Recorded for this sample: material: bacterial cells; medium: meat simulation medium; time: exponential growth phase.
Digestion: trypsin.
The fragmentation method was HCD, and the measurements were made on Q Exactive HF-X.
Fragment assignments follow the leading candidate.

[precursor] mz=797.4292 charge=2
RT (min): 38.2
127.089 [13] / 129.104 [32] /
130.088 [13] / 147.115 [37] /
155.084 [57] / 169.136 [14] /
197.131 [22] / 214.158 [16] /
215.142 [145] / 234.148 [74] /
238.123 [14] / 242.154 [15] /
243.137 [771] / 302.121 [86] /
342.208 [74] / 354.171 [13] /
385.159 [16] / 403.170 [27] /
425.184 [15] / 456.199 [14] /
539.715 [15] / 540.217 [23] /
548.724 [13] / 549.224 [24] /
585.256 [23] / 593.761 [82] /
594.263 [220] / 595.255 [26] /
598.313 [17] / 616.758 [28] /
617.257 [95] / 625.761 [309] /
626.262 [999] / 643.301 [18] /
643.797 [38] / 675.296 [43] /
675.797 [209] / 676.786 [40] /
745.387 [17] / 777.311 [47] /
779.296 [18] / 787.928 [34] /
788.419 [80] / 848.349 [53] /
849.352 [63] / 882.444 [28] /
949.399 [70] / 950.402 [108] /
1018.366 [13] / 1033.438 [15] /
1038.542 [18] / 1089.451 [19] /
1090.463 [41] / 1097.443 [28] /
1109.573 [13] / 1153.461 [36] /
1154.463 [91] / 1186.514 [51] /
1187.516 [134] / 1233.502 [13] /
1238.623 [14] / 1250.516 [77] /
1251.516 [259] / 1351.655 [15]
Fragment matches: no ion series assigned
Proposed peptide: unassigned